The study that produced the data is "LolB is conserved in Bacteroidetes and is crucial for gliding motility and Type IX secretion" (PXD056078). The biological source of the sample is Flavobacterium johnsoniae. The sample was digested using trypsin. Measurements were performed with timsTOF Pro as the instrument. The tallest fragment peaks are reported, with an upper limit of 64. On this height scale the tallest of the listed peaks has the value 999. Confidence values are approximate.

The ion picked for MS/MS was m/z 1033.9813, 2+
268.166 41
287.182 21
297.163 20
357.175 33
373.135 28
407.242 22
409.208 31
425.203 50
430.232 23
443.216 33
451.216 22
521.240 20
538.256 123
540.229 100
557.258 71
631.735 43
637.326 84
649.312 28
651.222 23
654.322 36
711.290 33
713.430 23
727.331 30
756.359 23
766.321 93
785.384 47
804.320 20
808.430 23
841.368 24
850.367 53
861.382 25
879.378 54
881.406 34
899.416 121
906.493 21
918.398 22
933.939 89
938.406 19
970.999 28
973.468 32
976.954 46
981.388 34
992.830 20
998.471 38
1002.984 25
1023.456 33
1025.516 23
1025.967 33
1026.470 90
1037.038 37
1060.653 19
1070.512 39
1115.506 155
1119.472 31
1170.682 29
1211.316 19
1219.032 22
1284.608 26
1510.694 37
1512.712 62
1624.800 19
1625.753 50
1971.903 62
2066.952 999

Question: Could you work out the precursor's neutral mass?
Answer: 2065.948 Da = 2 × (m/z − 1.00728).

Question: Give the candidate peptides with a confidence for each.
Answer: EALENPETNAVDFVEDFK
Probability: 0.99

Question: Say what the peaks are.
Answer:
y(3)+: 409.208
y(4)+: 538.256
y(5)+: 637.326
y(7)+: 899.416
y(8)+: 998.471
y(11)+: 1284.608
y(13)+: 1510.694
y(16)++: 933.939
b(4)+: 443.216
b(5)+: 557.258
b(6)+: 654.322
y(7)-H2O+: 881.406
b(4)-H2O+: 425.203
b(5)-NH3+: 540.229
b(7)-NH3+: 766.321
b(14)-NH3+: 1512.712
prec+: 2066.952
int LEN: 357.175

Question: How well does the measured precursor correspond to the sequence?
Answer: A theoretical m/z of 1033.9813 puts the error at 0.0 ppm.

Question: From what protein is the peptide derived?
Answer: GTP pyrophosphokinase (SAMN05444388_10639, A0A1M5PTW2), residues 379 to 396; number of other genes with the same peptide: 1.

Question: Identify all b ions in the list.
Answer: b4, b5 and b6.